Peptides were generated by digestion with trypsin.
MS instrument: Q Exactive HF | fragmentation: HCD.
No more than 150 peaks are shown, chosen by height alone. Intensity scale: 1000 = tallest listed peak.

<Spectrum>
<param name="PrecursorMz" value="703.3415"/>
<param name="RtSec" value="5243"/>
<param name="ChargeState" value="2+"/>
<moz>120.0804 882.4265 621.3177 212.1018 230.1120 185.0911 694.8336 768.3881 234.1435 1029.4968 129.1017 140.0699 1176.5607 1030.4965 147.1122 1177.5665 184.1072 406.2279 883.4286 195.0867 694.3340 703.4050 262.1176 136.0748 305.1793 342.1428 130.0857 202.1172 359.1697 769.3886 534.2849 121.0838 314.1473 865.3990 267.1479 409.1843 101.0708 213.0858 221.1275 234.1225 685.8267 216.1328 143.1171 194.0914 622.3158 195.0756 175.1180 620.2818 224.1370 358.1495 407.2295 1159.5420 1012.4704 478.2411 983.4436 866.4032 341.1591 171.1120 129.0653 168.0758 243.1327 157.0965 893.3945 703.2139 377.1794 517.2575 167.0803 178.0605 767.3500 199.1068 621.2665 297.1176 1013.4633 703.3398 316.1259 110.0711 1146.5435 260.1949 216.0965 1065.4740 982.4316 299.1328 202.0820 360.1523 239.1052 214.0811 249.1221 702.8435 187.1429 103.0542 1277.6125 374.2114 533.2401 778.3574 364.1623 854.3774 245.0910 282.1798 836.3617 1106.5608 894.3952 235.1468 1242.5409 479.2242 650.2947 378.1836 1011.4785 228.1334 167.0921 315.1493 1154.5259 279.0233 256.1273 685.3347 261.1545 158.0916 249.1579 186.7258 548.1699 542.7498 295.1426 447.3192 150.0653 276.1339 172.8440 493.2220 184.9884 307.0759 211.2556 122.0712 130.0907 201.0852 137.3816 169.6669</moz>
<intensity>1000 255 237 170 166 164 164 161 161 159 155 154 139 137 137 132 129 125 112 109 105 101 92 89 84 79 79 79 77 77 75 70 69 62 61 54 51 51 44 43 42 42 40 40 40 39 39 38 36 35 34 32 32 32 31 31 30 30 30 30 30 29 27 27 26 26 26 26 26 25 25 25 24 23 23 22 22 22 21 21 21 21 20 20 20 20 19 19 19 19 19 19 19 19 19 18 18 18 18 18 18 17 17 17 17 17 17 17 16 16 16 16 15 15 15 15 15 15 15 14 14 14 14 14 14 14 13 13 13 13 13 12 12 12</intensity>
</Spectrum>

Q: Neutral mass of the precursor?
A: M = (m/z − 1.00728) × 2 = 1404.668 Da.

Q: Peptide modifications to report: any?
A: No, none to report.

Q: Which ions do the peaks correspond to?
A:
ion	m/z
a(1)	101.0708
immonium F	120.0804
immonium F isotope	121.0838
y(1)-18	129.1017
y(1)-17	130.0857
y(1)	147.1122
a(2)	202.1172
b(2)-18	212.1018
b(2)-17	213.0858
internal SQ	216.0965
y(2)-18	216.1328
internal TF-28	221.1275
b(2)	230.1120
internal FN-28	234.1225
y(2)	234.1435
y(2) isotope	235.1468
internal TF	249.1221
internal FN	262.1176
internal FF-28	267.1479
internal FF	295.1426
y(3)	305.1793
b(3)-18	359.1697
b(3)-17	360.1523
b(3)	377.1794
y(4)	406.2279
y(4) isotope	407.2295
internal FFN	409.1843
y(5)-17	517.2575
y(5)	534.2849
b(5)-18	620.2818
b(5)-17	621.2665
y(6)	621.3177
y(6) isotope	622.3158
parent-18^2+	694.3340
parent-18^2+ isotope	694.8336
parent^2+	703.3398
b(6)-18	767.3500
y(7)	768.3881
y(7) isotope	769.3886
b(7)-18	854.3774
y(8)-17	865.3990
y(8)-17 isotope	866.4032
y(8)	882.4265
y(8) isotope	883.4286
b(8)-18	982.4316
y(9)-18	1011.4785
y(9)-17	1012.4704
y(9)	1029.4968
y(9) isotope	1030.4965
b(10)-18	1154.5259
y(10)-17	1159.5420
y(10)	1176.5607
y(10) isotope	1177.5665
b(11)-17	1242.5409
y(11)	1277.6125

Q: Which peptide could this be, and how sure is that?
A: {"QTFFNFSQTASK": "99%"}

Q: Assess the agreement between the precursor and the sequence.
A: Calculation gives m/z 703.3410, hence an error of +0.8 ppm.

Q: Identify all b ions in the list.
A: b2 and b3.

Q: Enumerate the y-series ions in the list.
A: y1, y2, y3, y4, y5, y6, y7, y8, y9, y10 and y11.